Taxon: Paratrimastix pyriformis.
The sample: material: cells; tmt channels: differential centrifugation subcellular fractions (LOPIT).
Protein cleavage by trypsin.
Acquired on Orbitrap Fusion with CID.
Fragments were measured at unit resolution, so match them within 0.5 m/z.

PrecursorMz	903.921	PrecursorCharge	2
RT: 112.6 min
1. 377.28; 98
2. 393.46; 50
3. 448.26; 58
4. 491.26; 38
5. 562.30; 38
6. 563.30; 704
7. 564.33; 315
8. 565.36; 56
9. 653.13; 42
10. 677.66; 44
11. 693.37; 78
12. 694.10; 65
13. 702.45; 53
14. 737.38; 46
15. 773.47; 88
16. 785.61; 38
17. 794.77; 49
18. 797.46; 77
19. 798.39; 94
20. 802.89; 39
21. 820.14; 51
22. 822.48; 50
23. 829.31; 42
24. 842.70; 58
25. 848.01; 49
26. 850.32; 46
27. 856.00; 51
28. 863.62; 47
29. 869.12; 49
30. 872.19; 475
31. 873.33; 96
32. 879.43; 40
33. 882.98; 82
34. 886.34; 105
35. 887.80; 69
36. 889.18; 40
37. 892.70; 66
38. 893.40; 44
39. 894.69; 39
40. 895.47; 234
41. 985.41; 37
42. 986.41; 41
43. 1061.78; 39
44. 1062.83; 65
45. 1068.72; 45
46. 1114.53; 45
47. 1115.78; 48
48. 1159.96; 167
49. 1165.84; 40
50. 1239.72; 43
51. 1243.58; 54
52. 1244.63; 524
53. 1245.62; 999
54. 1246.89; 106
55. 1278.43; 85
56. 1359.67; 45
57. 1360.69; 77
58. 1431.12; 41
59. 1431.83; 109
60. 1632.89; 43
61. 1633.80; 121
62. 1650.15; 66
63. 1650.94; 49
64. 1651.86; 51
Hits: {"[+229.1629]-FAN[+0.9840]GMAYEGAFAGDR": 0.95}
PTMs: a TMT 6/10/11-plex tag on the N-terminus and deamidation on N3; Elemental formula: C77[13C]4H116N19[15N]O25S; Calculated monoisotopic mass: 1805.8246 Da; Bond coverage: 5 of 14; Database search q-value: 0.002; Species: Paratrimastix pyriformis; Observed mass: 1805.827 Da
Identified fragments:
563.30	b3
1244.63	y12
564.33	b3 isotope
377.28	b1
693.37	y7
448.26	b2
1114.53	b8
1359.67	y13
1632.89	b14